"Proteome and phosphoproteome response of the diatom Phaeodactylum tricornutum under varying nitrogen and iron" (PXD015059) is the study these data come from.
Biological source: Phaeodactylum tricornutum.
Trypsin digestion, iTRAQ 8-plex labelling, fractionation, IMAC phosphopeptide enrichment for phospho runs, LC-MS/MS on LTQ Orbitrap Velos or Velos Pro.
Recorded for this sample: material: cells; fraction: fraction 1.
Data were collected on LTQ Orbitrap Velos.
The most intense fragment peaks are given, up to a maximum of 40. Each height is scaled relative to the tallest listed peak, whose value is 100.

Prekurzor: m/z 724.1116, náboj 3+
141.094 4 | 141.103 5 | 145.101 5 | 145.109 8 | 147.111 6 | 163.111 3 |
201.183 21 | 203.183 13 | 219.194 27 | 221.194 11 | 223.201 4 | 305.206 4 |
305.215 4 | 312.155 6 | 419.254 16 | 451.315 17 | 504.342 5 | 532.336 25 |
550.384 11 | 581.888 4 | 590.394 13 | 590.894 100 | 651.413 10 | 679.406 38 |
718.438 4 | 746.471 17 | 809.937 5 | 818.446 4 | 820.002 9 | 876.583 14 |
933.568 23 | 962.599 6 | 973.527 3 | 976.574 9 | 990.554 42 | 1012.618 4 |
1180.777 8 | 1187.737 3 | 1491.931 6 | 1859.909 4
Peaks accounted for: 451.315: y1, 550.384: y2, 1180.777: y5, 590.894: y5²⁺, 1491.931: y8, 746.471: y8²⁺, 820.002: y9²⁺, 419.254: b1, 532.336: b2, 679.406: b3, 990.554: b6, 581.888: y5-H2O²⁺, 973.527: b6-NH3, 504.342: a2, 651.413: a3, 718.438: precursor-NH3³⁺, 312.155: int. PVD, 305.215: whole tag
ID: [+304.2054]-NLFPVDPTK[+304.2054]VK[+304.2054] (confidence 99%)
PTMs: an iTRAQ 8-plex tag on the N-terminus, an iTRAQ 8-plex tag on K9 and an iTRAQ 8-plex tag on K11; Theoretical neutral mass: 2169.3290 Da; Precursor mass error: -7.4 ppm; Matched intensity: 62%; Bonds covered: 6 of 10; Observed mass: 2169.313 Da; Order not shown by the fragments: P4-D6, P7-K9